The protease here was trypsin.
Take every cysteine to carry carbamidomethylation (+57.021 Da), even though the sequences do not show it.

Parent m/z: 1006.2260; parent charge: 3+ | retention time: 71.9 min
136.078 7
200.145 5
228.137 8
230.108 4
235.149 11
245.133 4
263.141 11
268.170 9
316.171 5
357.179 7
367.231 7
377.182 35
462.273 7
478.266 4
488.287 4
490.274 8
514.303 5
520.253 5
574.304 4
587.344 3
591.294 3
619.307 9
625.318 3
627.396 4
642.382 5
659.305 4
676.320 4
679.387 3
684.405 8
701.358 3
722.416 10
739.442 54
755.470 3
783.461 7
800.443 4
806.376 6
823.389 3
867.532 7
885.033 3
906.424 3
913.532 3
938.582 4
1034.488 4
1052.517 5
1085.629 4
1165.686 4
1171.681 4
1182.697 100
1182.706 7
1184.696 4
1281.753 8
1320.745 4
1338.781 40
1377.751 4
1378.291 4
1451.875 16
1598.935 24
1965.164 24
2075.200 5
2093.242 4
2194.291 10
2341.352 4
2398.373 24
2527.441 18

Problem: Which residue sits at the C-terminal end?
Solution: The residue is arginine (R).

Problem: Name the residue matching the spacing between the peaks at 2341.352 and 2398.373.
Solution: The residue matching the gap of 57.021 is glycine (G), residue mass 57.021.

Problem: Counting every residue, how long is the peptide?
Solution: It has 28 residues.

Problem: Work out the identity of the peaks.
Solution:
- 642.38: y6+
- 739.44: y7+ +P
- 867.53: y8+ +K
- 938.58: y9+ +A
- 1085.63: y10+ +F
- 1182.70: y11+ +P
- 1281.75: y12+ +V
- 1338.78: y13+ +G
- 1451.88: y14+ +L
- 1598.94: y15+ +F
- 885.03: y17++ +AV
- 1965.16: y19+ +PV
- 2093.24: y20+ +Q
- 2194.29: y21+ +T
- 2341.35: y22+ +F
- 2398.37: y23+ +G
- 2527.44: y24+ +E
- 1320.75: y25++ +L
- 1377.75: y26++ +N
- 263.14: b2+ +YV
- 377.18: b3+ +N
- 490.27: b4+ +L
- 619.31: b5+ +E
- 676.32: b6+ +G
- 823.39: b7+ +F
- 1052.52: b9+ +TQ
- 722.42: y7-NH3+
- 1165.69: y11-NH3+
- 2075.20: y20-H2O+
- 245.13: b2-H2O+
- 659.31: b6-NH3+
- 806.38: b7-NH3+
- 906.42: b8-H2O+
- 1034.49: b9-H2O+
- 235.15: a2+
- 462.27: a4+
- 357.18: internal NLE
- 367.23: internal PVAV
- 514.30: internal PVAVF
- 136.08: Y immonium

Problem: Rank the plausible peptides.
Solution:
1. YVNLEGFTQPVAVFLGVPFAKPPLGSLR - 0.99

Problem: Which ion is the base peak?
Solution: m/z 1182.697 is due to y11+, that is, the last 11 residues (PFAKPPLGSLR), charge 1+.

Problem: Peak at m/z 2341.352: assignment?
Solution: m/z 2341.352 = y22+; the last 22 residues (FTQPVAVFLGVPFAKPPLGSLR), charge 1+.

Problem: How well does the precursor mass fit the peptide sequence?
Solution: The expected m/z is 1006.2268, making the error -0.8 ppm.